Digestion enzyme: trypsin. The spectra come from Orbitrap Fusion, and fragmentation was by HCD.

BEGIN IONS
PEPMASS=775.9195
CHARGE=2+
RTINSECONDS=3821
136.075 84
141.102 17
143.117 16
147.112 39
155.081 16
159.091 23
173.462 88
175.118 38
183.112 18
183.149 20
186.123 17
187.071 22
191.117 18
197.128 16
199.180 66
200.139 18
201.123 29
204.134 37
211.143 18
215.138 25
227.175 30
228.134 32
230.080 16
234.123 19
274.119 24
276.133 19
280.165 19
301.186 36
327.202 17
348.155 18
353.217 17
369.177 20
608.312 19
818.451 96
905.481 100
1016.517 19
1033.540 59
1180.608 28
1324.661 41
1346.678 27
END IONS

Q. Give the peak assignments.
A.
y1	175.12
y5	608.31
y7	818.45
y8	905.48
y9	1033.54
y10	1180.61
y12	1324.66
b2	227.18
y9-NH3	1016.52
b4-H2O	353.22
a2	199.18

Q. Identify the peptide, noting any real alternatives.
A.
1. LLGSFQSPITNFAR, 99%

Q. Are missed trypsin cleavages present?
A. The peptide contains none.